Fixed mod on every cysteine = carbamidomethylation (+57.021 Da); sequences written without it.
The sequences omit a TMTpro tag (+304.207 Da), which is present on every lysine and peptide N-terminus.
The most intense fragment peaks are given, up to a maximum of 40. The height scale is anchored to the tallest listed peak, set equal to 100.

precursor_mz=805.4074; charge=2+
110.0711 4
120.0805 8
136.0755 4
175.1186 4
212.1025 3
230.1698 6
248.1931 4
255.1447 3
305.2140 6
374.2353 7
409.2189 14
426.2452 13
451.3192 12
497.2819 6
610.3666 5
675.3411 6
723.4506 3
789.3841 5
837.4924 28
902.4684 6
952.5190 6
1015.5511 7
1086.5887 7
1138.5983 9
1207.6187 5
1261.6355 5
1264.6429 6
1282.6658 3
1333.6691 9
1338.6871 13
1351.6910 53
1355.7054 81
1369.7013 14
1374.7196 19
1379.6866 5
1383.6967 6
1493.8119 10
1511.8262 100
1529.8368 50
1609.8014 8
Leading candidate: S[Phospho]WDNILAPGPR (confident)
Calculated monoisotopic mass: 1608.7986 Da | Mass error: +1.0 ppm | Explained intensity: 24% | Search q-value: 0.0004 | Precursor neutral mass: 1608.800 Da | Order not shown by the fragments: P8-P10
Peak annotations: 175.1186 -> y1, 255.1447 -> y2-NH3, 305.2140 -> cleaved tag, 409.2189 -> y4-NH3, 426.2452 -> y4, 497.2819 -> y5, 610.3666 -> y6, 675.3411 -> b3-H3PO4, 723.4506 -> y7, 789.3841 -> b4-H3PO4, 837.4924 -> y8, 902.4684 -> b5-H3PO4, 952.5190 -> y9, 1015.5511 -> b6-H3PO4, 1086.5887 -> b7-H3PO4, 1138.5983 -> y10, 1609.8014 -> precursor

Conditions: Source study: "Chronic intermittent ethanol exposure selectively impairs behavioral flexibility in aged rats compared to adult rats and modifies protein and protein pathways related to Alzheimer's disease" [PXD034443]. Derived from Rattus norvegicus. Protease: trypsin. Mass spectrometer: Q Exactive HF.